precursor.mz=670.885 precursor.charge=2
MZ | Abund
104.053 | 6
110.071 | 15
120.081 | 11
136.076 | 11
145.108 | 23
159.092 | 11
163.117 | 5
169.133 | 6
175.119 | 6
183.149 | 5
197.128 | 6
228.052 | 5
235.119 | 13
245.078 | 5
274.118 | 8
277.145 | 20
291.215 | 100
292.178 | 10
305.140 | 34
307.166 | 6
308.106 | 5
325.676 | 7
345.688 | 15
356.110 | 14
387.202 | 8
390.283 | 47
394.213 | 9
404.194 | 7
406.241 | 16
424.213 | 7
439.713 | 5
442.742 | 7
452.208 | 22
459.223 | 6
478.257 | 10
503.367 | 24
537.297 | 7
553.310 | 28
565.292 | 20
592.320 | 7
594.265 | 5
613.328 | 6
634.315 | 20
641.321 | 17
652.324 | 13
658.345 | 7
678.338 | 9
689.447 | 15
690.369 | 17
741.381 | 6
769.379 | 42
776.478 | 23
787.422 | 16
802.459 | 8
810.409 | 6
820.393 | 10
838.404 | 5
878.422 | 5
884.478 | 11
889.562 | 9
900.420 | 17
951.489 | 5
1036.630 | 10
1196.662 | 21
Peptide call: (+144.10)-C(+57.02)FLSWLVK(+144.10)
Conf.: 99%
Mods: an iTRAQ 4-plex tag on the N-terminus, carbamidomethylation on C1 and an iTRAQ 4-plex tag on K8 | Elemental formula: C59[13C]6H101N13[15N]2O13S | Calculated monoisotopic mass: 1339.7566 Da | Explained intensity: 52% | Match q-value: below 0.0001 | Organism: Mus musculus | Order not shown by the fragments: none
Explained peaks: 120.081: Imm-F; 145.108: tag ion; 159.092: Imm-W; 274.118: int. SW; 277.145: a1; 291.215: y1; 305.140: b1; 387.202: int. LSW; 390.283: y2; 424.213: a2; 452.208: b2; 503.367: y3; 537.297: a3; 565.292: b3; 634.315: b4-H2O; 652.324: b4; 689.447: y4; 776.478: y5; 810.409: a5; 820.393: b5-H2O; 838.404: b5; 889.562: y6; 951.489: b6; 1036.630: y7

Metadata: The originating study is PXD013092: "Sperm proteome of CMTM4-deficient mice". The sample material stems from Mus musculus. Experimental condition: material: sperm; itraq mix: Cmtm4 knockout and wild type. Proteins were proteolysed with trypsin. Mass spectrometer: Q Exactive.